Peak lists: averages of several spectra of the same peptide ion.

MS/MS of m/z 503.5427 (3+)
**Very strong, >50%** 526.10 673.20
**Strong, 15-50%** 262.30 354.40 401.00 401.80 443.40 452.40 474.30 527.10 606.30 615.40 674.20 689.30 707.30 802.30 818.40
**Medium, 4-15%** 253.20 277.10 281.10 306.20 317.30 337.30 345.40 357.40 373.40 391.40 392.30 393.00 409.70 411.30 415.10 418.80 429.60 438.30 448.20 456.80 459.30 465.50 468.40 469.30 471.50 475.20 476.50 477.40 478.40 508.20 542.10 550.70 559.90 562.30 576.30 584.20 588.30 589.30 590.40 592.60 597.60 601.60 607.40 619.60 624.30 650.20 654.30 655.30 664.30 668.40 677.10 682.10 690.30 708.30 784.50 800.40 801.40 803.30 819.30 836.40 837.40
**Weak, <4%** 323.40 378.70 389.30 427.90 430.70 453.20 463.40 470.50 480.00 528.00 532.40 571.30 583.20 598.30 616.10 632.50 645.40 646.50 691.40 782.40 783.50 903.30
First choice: HDASDFETNTEDK
Confidence in the match: high, 99%
Modified residues: none; Elemental formula: C61H89N17O28; Theoretical neutral mass: 1507.6063 Da; Share of listed intensity explained: 49%; Bonds covered: 5 of 12; Species: Escherichia coli
Interpreted peaks: b6++ 337.30, y6++ 354.40, b7++ 401.80, b8-H2O++ 443.40, b8++ 452.40, b5-H2O 508.20, b5 526.10, b5 isotope 527.10, b10-H2O++ 550.70, b10++ 559.90, y5-H2O 588.30, y5 606.30, y5 isotope 607.40, b11-H2O++ 615.40, b6 673.20, b6 isotope 674.20, y6 707.30, y6 isotope 708.30, b7 802.30, b7 isotope 803.30, y7 836.40, y7 isotope 837.40, b8 903.30

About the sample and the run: Origin (species): Escherichia coli. The fragmentation method was CID. Low-resolution MS/MS; allow 0.5 m/z on fragment masses.